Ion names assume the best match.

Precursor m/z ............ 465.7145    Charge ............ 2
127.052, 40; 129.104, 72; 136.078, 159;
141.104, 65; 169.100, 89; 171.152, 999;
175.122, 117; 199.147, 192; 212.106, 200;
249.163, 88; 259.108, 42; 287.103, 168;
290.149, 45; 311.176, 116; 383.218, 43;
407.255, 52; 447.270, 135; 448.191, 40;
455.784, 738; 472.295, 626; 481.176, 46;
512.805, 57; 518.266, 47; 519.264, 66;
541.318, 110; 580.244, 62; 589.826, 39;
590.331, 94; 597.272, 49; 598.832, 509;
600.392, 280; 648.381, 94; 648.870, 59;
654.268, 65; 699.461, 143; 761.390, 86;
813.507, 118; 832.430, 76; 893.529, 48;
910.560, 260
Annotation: 136.078 immonium Y, 249.163 a2, 654.268 y5
Peptide matches:
  YINMM[+15.9949]DK (less likely, 30%)
  YINM[+15.9949]MDK (less likely, 30%)
Too few site-determining ions to place the modification firmly.

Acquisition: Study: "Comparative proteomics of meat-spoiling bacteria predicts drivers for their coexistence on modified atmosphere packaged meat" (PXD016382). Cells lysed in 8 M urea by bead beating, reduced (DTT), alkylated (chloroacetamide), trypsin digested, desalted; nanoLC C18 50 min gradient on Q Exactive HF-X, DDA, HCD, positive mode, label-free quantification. Sample conditions: material: bacterial cells; medium: meat simulation medium; time: exponential growth phase. For digestion, trypsin was used. The spectra come from Q Exactive HF-X, and fragmentation was by HCD.